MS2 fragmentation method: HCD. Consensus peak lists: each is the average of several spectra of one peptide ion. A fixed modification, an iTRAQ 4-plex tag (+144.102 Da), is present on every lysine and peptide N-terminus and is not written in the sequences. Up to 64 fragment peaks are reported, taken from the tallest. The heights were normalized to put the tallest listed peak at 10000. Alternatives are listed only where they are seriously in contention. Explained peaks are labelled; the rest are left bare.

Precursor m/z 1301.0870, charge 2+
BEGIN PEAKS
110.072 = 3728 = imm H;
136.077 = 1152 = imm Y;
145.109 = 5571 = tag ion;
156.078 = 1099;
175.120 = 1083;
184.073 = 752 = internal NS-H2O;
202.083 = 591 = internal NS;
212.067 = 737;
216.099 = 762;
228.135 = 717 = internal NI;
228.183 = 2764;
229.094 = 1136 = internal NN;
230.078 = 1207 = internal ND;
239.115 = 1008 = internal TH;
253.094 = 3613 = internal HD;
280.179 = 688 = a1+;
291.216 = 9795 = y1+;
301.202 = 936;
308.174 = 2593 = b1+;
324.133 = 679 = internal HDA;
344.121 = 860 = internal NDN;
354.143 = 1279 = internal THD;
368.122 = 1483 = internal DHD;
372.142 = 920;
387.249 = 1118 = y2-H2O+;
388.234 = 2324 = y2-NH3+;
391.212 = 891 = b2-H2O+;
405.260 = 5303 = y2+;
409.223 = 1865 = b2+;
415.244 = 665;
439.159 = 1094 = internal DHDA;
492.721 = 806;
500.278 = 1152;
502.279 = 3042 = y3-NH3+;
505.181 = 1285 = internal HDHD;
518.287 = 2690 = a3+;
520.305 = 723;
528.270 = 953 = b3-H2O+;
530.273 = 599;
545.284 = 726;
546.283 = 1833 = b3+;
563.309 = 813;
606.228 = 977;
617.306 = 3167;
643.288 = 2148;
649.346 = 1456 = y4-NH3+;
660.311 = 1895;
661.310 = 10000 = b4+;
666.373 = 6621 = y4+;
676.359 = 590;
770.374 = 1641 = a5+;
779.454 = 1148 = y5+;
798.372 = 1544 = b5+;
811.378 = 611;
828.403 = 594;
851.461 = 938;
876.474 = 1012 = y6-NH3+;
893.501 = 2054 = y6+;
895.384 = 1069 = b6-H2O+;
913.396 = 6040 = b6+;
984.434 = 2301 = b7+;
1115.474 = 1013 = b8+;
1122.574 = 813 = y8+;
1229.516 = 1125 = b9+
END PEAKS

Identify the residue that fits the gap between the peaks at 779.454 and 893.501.
A gap of 114.047 fits asparagine (N), residue mass 114.043.

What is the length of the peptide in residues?
Peptide length = 19 residues.

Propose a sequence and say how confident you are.
YTHDHDAMNSYNDNIFNNK
How sure: firm, 99%

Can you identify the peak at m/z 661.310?
The ion observed at m/z 661.310 is b4+. It represents the first 4 residues (YTHD), charge 1+.

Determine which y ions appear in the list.
y1, y2, y4, y5, y6 and y8.

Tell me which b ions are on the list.
b1, b2, b3, b4, b5, b6, b7, b8 and b9.